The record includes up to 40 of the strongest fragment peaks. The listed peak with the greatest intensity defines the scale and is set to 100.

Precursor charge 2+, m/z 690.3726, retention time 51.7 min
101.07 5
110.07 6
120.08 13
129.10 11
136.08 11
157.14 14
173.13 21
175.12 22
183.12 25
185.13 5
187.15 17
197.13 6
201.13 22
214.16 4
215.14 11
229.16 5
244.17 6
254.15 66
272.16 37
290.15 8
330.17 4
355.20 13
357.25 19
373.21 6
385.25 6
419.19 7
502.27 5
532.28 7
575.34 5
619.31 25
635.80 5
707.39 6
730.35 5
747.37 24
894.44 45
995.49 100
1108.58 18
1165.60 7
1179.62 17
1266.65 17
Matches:
- ISAITFQSLEDR [almost certain, 99%]
Modified residues: none; Elemental formula: C60H98N16O21; Calculated mass: 1378.7092 Da; Cleavages seen: 11 of 11; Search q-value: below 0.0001; Order not shown by the fragments: none
Fragment annotation:
101.07 5 immonium Q
110.07 6 ?
120.08 13 immonium F
129.10 11 ?
136.08 11 ?
157.14 14 int AI-CO
173.13 21 a2
175.12 22 y1
183.12 25 b2-H2O
185.13 5 int AI
187.15 17 int IT-CO
197.13 6 int IT-H2O
201.13 22 b2
214.16 4 ?
215.14 11 int IT
229.16 5 ?
244.17 6 a3
254.15 66 b3-H2O
272.16 37 b3
290.15 8 y2
330.17 4 int SLE
355.20 13 ?
357.25 19 a4
373.21 6 int SAIT
385.25 6 b4
419.19 7 y3
502.27 5 ?
532.28 7 y4
575.34 5 ?
619.31 25 y5
635.80 5 ?
707.39 6 ?
730.35 5 y6-NH3
747.37 24 y6
894.44 45 y7
995.49 100 y8
1108.58 18 y9
1165.60 7 ?
1179.62 17 y10
1266.65 17 y11

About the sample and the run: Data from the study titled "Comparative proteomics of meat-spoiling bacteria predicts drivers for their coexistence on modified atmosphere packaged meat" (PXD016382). Sample details: material: bacterial cells; medium: meat simulation medium; time: exponential growth phase. The protein sample was treated with trypsin for digestion. The measurements used Q Exactive HF-X as the mass spectrometer and HCD for fragmentation.